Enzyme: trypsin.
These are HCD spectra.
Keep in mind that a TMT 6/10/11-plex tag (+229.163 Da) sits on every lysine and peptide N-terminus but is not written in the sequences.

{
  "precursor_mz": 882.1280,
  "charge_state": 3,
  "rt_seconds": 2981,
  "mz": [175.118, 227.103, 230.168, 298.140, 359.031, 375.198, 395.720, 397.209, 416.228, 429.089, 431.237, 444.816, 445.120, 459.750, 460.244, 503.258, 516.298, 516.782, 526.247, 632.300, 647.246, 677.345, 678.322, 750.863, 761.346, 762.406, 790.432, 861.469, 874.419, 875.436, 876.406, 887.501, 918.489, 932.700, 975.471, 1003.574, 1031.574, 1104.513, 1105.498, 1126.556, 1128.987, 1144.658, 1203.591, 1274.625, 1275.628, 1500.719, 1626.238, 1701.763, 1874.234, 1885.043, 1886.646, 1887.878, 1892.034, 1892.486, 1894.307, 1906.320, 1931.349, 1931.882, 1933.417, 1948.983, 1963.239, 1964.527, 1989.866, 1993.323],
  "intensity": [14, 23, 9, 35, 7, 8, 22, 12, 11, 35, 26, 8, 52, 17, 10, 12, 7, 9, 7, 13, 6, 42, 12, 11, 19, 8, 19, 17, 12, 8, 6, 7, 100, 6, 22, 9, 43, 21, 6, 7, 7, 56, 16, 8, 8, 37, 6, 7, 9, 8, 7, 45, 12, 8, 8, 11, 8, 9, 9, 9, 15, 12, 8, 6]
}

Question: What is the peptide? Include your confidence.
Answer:
1. ADFNLAGLLPEAVETIEEQAER	0.90

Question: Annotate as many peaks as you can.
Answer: y(1) = 175.118 | internal PE = 227.103 | whole tag = 230.168 | internal PEA = 298.140 | y(3) = 375.198 | internal PEAV = 397.209 | y(4) = 503.258 | y(5) = 632.300 | b(4) = 677.345 | y(13) 2+ = 750.863 | y(6) = 761.346 | b(5) = 790.432 | b(6) = 861.469 | y(7) = 874.419 | b(7) = 918.489 | y(8) = 975.471 | a(8) = 1003.574 | b(8) = 1031.574 | y(9) = 1104.513 | b(9) = 1144.658 | y(10) = 1203.591 | y(11) = 1274.625 | y(11) 13C = 1275.628 | y(13) = 1500.719